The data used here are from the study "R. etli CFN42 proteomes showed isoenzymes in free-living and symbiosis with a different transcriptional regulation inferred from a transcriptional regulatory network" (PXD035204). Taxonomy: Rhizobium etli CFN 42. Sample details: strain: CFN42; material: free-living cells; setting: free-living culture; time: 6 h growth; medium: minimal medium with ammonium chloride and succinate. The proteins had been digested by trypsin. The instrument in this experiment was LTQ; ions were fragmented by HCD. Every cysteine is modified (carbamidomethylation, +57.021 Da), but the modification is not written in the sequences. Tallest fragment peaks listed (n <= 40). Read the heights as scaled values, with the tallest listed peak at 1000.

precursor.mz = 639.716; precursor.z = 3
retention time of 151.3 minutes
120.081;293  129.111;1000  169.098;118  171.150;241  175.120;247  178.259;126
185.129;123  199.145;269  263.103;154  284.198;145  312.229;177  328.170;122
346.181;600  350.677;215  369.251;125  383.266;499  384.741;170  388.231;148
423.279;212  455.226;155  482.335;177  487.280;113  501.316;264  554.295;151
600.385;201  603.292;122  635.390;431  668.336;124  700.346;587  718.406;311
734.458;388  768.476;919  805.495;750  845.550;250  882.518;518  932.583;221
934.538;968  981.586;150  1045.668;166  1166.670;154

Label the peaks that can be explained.
y8 768.476; y9 882.518; b4 383.266; y16++ 718.406; b2 199.145; y5 501.316; y1 175.120; a2 171.150; y6 600.385; b3 312.229; b5 482.335; y8++ 384.741; internal PATGGA 455.226; y13 1166.670; y10 981.586; y4 388.231; internal VIA 284.198

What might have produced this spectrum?
1. VVIAVPATGGAVNPAVLAAAR 99%

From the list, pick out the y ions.
y1, y4, y5, y6, y8, y9, y10, y13 and y16.

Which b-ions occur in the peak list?
b2, b3, b4 and b5.

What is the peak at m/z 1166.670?
What appears at m/z 1166.670 is y13, namely the last 13 residues (GGAVNPAVLAAAR), charge 1+.